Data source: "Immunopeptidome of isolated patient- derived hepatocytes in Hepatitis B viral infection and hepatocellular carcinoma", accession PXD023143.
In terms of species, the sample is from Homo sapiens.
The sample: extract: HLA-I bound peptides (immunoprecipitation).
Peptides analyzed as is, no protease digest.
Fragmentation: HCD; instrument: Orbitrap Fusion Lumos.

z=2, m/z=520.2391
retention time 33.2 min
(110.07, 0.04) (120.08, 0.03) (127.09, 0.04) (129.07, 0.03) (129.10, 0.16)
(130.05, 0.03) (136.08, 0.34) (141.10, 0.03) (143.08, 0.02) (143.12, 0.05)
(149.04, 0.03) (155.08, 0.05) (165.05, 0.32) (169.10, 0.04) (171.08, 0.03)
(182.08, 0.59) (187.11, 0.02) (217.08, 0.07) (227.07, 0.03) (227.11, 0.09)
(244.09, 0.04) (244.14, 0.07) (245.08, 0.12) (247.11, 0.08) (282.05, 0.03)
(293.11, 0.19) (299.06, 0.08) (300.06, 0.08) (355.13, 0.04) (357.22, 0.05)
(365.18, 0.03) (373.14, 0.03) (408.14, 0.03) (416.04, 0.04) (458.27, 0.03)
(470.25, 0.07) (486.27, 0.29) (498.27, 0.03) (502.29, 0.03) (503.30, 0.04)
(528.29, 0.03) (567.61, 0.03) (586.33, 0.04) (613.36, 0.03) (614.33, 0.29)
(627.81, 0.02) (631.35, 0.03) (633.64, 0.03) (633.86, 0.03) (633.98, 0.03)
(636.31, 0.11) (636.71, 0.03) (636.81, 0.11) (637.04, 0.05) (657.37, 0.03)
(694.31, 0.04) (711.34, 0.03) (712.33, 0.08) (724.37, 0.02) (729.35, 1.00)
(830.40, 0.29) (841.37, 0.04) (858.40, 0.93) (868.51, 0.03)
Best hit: SRLEQDEY, confident, 98%
Modified residues: none; Elemental formula: C43H66N12O18; Theoretical neutral mass: 1038.4618 Da; Share of listed intensity explained: 70%; Backbone bonds with an ion: 6 of 7; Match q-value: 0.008; From protein: Trifunctional enzyme subunit beta, mitochondrial (HADHB, P55084); Residues: 237-244; Organism: Homo sapiens; Measured neutral mass: 1038.464 Da; Order not fixed by the main ion series: S1-R2
Fragment matches:
(110.07, 0.04)(unassigned) (120.08, 0.03)(unassigned) (127.09, 0.04)(unassigned) (129.07, 0.03)(unassigned) (129.10, 0.16)(unassigned)
(130.05, 0.03)(unassigned) (136.08, 0.34)(immonium Y) (141.10, 0.03)(unassigned) (143.08, 0.02)(unassigned) (143.12, 0.05)(unassigned)
(149.04, 0.03)(unassigned) (155.08, 0.05)(unassigned) (165.05, 0.32)(unassigned) (169.10, 0.04)(unassigned) (171.08, 0.03)(unassigned)
(182.08, 0.59)(y1+) (187.11, 0.02)(unassigned) (217.08, 0.07)(DE-CO internal) (227.07, 0.03)(DE-H2O internal) (227.11, 0.09)(b2-NH3+)
(244.09, 0.04)(QD internal) (244.14, 0.07)(b2+) (245.08, 0.12)(DE internal) (247.11, 0.08)(unassigned) (282.05, 0.03)(unassigned)
(293.11, 0.19)(y2-H2O+) (299.06, 0.08)(unassigned) (300.06, 0.08)(unassigned) (355.13, 0.04)(EQD-H2O internal) (357.22, 0.05)(b3+)
(365.18, 0.03)(b6++) (373.14, 0.03)(EQD internal) (408.14, 0.03)(y3-H2O+) (416.04, 0.04)(unassigned) (458.27, 0.03)(a4+)
(470.25, 0.07)(unassigned) (486.27, 0.29)(b4+) (498.27, 0.03)(unassigned) (502.29, 0.03)(unassigned) (503.30, 0.04)(unassigned)
(528.29, 0.03)(unassigned) (567.61, 0.03)(unassigned) (586.33, 0.04)(a5+) (613.36, 0.03)(unassigned) (614.33, 0.29)(b5+)
(627.81, 0.02)(unassigned) (631.35, 0.03)(unassigned) (633.64, 0.03)(unassigned) (633.86, 0.03)(unassigned) (633.98, 0.03)(unassigned)
(636.31, 0.11)(unassigned) (636.71, 0.03)(unassigned) (636.81, 0.11)(unassigned) (637.04, 0.05)(unassigned) (657.37, 0.03)(unassigned)
(694.31, 0.04)(unassigned) (711.34, 0.03)(b6-H2O+) (712.33, 0.08)(b6-NH3+) (724.37, 0.02)(unassigned) (729.35, 1.00)(b6+)
(830.40, 0.29)(a7+) (841.37, 0.04)(b7-NH3+) (858.40, 0.93)(b7+) (868.51, 0.03)(unassigned)